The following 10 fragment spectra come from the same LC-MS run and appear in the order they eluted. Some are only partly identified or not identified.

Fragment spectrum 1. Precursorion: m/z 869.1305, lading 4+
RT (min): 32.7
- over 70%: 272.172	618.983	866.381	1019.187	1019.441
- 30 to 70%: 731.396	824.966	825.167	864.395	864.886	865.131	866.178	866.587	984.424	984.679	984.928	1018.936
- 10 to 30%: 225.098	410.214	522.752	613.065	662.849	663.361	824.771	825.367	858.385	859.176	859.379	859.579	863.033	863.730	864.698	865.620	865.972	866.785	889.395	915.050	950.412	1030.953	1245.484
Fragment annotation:
272.17 → y2
731.40 → y6
662.85 → y11^2
522.75 → b9^2
915.05 → b23^3
Peptide candidates:
1) RPSHGKHEDDEDEDEEEDQPRPDHPPQRP	about even, 60%
2) something else	about even, 40%

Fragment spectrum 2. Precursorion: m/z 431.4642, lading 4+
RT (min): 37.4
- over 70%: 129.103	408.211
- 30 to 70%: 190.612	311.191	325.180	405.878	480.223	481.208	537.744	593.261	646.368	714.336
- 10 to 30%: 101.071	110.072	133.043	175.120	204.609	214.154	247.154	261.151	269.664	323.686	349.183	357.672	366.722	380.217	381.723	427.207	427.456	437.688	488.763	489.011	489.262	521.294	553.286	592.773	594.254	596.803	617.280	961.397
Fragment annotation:
175.12 → y1
349.18 → y3
480.22 → y4
617.28 → y5
714.34 → y6
357.67 → y6^2
437.69 → y7^2
961.40 → y8
481.21 → y8^2
537.74 → y9^2
408.21 → b4
204.61 → b4^2
521.29 → b5
261.15 → b5^2
325.18 → b6^2
381.72 → b7^2
592.77 → y10-18^2
593.26 → y10-17^2
380.22 → a4
427.21 → precursor-17^4
101.07 → imm Q
110.07 → imm H
133.04 → imm C(cam)
427.46 → precursor-17^4+i
Peptide candidates:
1) GRGHLQISC(cam)PHMSSR	almost certain, 99%
Share of listed intensity explained: 61%

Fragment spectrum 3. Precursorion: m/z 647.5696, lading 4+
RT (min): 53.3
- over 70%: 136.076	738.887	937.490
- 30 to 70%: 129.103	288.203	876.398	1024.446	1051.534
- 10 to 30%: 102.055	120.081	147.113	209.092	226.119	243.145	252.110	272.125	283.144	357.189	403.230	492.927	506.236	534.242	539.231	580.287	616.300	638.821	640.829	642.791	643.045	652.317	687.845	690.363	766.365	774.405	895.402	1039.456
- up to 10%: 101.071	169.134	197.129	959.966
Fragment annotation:
147.11 → y1
640.83 → y11^2
690.36 → y12^2
738.89 → y13^2
492.93 → y13^3
774.41 → y14^2
252.11 → b2
534.24 → b5
876.40 → b9
1039.46 → b10
129.10 → y1-18
101.07 → imm Q
136.08 → imm Y
Peptide candidates:
1) NHPGQIGN(deam)GYAPVLDC(cam)HTSHIAVK via the M+1 peak	highly likely, 90%
Share of listed intensity explained: 43%

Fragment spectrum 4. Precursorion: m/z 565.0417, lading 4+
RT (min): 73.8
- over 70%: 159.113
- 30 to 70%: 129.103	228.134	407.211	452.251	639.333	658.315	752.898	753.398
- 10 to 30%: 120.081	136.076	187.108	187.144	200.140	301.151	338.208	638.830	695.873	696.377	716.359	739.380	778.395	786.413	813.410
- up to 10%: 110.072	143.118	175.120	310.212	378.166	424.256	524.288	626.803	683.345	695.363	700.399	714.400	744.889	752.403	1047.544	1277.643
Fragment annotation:
695.36 → y6
626.80 → y11^2
683.35 → y12^2
778.40 → b7
129.10 → y1-18
110.07 → imm H
120.08 → imm F
Peptide candidates:
1) LLNHGDQILDEANKAFLGC(cam)K via the M+1 peak	about even, 55%
2) something else	about even, 45%

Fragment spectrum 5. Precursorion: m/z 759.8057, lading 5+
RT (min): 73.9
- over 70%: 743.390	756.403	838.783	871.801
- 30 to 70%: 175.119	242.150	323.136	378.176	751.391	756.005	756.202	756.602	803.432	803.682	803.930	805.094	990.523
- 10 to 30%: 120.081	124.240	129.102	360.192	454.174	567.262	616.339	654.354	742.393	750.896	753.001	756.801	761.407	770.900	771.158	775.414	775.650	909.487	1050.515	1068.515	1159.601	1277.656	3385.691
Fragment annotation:
175.12 → y1
616.34 → y6
805.09 → y23^3
838.78 → y24^3
871.80 → y25^3
909.49 → y26^3
990.52 → y29^3
1068.52 → b10
323.14 → b3-17
454.17 → b4-17
567.26 → b5-17
756.01 → precursor-18^5
756.20 → precursor-17^5
242.15 → int(LQ)
756.40 → precursor-17^5+i
756.60 → precursor-17^5+2i
756.80 → precursor-17^5+3i
Peptide candidates:
1) QPNMILQGDAIVTSSGKLQLNKVDEN(deam)GTPKPSSLGR via the M+1 peak	about even, 50%
2) something else	about even, 50%

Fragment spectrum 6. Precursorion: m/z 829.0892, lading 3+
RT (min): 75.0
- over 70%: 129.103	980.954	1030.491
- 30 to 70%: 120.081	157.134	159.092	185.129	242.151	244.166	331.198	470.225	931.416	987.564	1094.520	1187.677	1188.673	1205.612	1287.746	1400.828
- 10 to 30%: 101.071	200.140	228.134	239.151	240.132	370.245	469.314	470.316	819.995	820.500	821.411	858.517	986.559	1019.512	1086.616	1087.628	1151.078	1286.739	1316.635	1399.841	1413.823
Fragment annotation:
931.42 → y16^2
980.95 → y17^2
1030.49 → y18^2
1094.52 → y19^2
1151.08 → y20^2
185.13 → b2
157.13 → a2
101.07 → imm Q
120.08 → imm F
Peptide candidates:
1) ALIQVVNC(cam)NGERVFD(-h2o)GELQEGR	less likely, 10%
2) ALIQVVNC(cam)NGERVFDGELQE(-h2o)GR	less likely, 10%
3) ALIQVVNC(cam)NGERVFDGE(-h2o)LQEGR	less likely, 10%
4) ALIQVVNC(cam)NGE(-h2o)RVFDGELQEGR	less likely, 10%
5) something else	about even, 60%

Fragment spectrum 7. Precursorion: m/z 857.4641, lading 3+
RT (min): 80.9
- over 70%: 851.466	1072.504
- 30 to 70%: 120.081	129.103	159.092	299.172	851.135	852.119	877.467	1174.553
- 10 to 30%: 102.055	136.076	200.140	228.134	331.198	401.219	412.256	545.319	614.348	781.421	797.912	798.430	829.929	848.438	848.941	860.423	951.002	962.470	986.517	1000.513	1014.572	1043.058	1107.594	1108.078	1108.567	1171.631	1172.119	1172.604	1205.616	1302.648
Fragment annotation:
545.32 → y4
1014.57 → y8
877.47 → y16^2
951.00 → y17^2
986.52 → y18^2
1043.06 → y19^2
1107.59 → y20^2
1171.63 → y21^2
781.42 → y21^3
228.13 → b2
200.14 → a2
851.14 → precursor-18^3
851.47 → precursor-17^3
102.06 → imm E
120.08 → imm F
Peptide candidates:
1) QVKELAFPAGSAQDIENLIKNQR via the M+1 peak	highly likely, 90%
Share of listed intensity explained: 38%

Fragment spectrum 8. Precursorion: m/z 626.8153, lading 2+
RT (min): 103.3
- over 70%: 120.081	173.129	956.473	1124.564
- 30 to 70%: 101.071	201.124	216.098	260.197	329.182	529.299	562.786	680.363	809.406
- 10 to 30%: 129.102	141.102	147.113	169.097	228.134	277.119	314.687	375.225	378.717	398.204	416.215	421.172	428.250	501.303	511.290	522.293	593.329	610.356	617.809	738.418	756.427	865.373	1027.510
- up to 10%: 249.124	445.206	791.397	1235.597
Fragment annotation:
147.11 → y1
260.20 → y2
375.23 → y3
522.29 → y4
593.33 → y5
680.36 → y6
809.41 → y7
956.47 → y8
1027.51 → y9
1124.56 → y10
562.79 → y10^2
129.10 → y1-18
791.40 → y7-18
101.07 → a1
617.81 → precursor-18^2
141.10 → int(PA-28)
169.10 → int(PA)
249.12 → int(FE-28)
277.12 → int(FE)
421.17 → int(SAFD)
445.21 → int(PAFE)
120.08 → imm F
Peptide candidates:
1) QPAFESAFDLK	almost certain, 99%
Share of listed intensity explained: 60%

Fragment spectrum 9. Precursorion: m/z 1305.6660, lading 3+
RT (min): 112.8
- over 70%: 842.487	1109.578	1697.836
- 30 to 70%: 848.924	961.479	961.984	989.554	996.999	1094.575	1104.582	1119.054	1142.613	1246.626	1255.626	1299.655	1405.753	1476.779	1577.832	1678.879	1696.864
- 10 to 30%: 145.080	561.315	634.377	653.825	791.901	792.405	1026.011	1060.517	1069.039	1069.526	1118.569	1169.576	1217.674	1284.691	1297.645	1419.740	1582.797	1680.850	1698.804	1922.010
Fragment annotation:
561.32 → y4
842.49 → y7
989.55 → y8
1104.58 → y9
1217.67 → y10
1405.75 → y12
1476.78 → y13
1577.83 → y14
1678.88 → y15
1922.01 → y18
1109.58 → y21^2
634.38 → b5
1094.58 → b10
653.83 → b12^2
1419.74 → b13
1582.80 → b14
791.90 → b14^2
848.92 → b15^2
961.48 → b17^2
997.00 → b18^2
1118.57 → b21^2
1060.52 → b20-17^2
1246.63 → b24-17^2
1299.66 → precursor-17^3
792.41 → b14^2+i
961.98 → b17^2+i
Peptide candidates:
1) LRHNIGQTSSPDIYNPQAGSVTTATSLDFPALSWLR via the M+1 peak	more likely than not, 65%
2) LRHNIGQTSSPDIYN(deam)PQAGSVTTATSLDFPALSWLR	less likely, 10%
3) LRHNIGQTSSPDIYNPQ(deam)AGSVTTATSLDFPALSWLR	less likely, 5%
4) something else	less likely, 20%

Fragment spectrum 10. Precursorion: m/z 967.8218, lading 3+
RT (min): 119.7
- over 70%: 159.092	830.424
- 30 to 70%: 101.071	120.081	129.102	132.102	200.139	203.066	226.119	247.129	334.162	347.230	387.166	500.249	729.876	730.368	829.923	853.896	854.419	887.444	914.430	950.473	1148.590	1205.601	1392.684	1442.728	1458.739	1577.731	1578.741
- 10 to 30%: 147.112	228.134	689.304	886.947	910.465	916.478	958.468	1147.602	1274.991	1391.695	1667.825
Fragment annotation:
132.10 → y1
247.13 → y2
334.16 → y3
387.17 → b3
500.25 → b4
1667.83 → b14
910.47 → b8-18
101.07 → imm Q
159.09 → imm W
Peptide candidates:
1) EAWLIDSIEKQEPQPLEAYDLVSDL	highly likely, 90%
Share of listed intensity explained: 24%

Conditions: Conditions of this sample: material: tempeh; extract: SDS lysate, S-Trap tryptic peptides. Peptides were generated by digestion with trypsin. Measured on Orbitrap Exploris 480 (HCD).